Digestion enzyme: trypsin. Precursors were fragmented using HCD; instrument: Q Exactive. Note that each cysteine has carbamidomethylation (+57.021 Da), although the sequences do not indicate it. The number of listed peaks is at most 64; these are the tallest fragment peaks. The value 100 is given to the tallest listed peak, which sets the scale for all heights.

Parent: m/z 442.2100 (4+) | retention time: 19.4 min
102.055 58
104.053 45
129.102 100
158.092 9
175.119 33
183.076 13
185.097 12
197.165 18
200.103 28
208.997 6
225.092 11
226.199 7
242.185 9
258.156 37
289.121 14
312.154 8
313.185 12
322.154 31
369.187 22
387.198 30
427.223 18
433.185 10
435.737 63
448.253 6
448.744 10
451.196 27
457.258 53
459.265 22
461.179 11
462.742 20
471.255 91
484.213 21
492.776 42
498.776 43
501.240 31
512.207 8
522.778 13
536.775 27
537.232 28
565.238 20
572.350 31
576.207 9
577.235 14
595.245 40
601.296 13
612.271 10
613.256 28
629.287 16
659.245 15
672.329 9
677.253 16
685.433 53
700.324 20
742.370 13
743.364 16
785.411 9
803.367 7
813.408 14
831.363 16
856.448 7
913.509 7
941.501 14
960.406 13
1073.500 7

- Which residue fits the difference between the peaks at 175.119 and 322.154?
  The gap equals 147.035 and corresponds to methionine (M) with oxidation, which has a residue mass of 147.035.

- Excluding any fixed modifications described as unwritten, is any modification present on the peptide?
  Yes, the following: oxidation on M13.

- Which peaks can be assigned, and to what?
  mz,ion
175.119,y1
322.154,y2
451.196,y3
565.238,y4
242.185,b2
435.737,b7++
941.501,b8
471.255,b8++
536.775,b9++
601.296,b10++
158.092,y1-NH3
258.156,y2-CH4SO
387.198,y3-CH4SO
433.185,y3-H2O
501.240,y4-CH4SO
677.253,y5-NH3
427.223,b7-NH3++
462.742,b8-NH3++
913.509,a8
102.055,immonium E
104.053,immonium M

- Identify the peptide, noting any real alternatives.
  KIEEVRDAMENEM[+15.9949]R
Estimated confidence: 99%
Runners-up: none found
Looks chimeric with: AQLLVQGR [z=2] - b2 200.103, b3 313.185, y4 459.265, y5 572.350, y6 685.433